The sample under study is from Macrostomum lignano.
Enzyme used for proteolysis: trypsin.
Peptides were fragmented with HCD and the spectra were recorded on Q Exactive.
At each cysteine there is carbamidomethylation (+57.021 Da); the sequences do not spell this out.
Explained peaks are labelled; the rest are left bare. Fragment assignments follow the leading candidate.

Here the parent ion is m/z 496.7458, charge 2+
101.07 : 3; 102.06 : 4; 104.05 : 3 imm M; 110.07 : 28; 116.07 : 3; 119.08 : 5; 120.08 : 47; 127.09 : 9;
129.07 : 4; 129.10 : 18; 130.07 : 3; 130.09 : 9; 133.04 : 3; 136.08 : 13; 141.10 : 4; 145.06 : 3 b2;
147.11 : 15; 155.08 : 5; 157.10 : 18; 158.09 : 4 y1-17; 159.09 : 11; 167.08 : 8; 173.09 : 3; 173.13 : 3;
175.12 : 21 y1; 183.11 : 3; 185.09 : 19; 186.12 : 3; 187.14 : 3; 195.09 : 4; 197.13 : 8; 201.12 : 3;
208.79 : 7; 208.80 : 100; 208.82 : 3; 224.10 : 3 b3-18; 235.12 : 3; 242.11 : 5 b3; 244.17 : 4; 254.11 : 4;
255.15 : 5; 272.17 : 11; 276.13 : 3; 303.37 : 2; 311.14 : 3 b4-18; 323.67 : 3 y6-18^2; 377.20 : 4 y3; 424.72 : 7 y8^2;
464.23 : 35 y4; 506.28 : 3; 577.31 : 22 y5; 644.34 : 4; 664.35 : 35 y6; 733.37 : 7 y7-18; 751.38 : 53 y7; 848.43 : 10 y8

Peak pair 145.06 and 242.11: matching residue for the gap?
Delta = 97.05; match: proline (P) (residue mass 97.05).

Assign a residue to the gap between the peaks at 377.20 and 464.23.
The step is 87.03; serine (S) has residue mass 87.03 and matches it.

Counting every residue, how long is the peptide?
10 residues.

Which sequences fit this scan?
SGPSSLSAMR, probability 99%

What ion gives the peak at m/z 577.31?
At m/z 577.31 the ion is y5, which denotes the last 5 residues (LSAMR), charge 1+.

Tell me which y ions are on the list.
y1, y3, y4, y5, y6, y7 and y8.

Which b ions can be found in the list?
b2 and b3.

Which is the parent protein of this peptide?
Profilin (BOX15_Mlig030237g3, A0A267F9E1), residues 90 to 99; it is shared, with other genes numbering 1.